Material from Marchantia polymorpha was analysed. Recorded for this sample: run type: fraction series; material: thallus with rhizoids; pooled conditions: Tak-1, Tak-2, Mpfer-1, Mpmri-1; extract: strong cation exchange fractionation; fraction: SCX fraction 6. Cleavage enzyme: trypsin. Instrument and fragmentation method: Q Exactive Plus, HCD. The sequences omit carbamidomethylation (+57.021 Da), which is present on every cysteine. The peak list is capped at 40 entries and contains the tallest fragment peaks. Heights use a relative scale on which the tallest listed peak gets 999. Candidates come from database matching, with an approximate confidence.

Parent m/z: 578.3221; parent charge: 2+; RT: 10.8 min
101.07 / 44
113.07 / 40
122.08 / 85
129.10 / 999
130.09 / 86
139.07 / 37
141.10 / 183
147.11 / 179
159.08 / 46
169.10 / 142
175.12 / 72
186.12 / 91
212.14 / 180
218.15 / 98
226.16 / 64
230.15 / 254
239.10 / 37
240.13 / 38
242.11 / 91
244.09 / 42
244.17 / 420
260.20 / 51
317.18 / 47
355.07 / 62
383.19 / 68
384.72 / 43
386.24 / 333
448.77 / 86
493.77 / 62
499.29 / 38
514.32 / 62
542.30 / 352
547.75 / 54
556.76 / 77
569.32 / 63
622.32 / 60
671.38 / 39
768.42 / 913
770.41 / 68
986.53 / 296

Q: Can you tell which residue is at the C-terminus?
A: The residue is lysine (K).

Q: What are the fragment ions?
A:
  147.11 y1+ +K
  218.15 y2+ +A
  386.24 y4+ +PA
  671.38 y7+ +GVE
  768.42 y8+ +P
  384.72 y8++
  448.77 y9++ +K
  499.29 y10++ +T
  159.08 b2+ +AS
  542.30 b6+
  770.41 b8+ +VE
  129.10 y1-H2O+
  130.09 y1-NH3+
  242.11 b3-H2O+
  569.32 precursor-H2O++
  141.10 internal PA-CO
  169.10 internal PA
  212.14 internal TK-H2O
  226.16 internal KP
  230.15 internal TK
  240.13 internal PAA
  317.18 internal STK
  383.19 internal PGVE

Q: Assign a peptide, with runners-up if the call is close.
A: ASTKPGVEPAAK (99%)

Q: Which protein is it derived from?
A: MBD domain-containing protein (AXG93_673s1180, A0A176WK12), residues 103 to 114.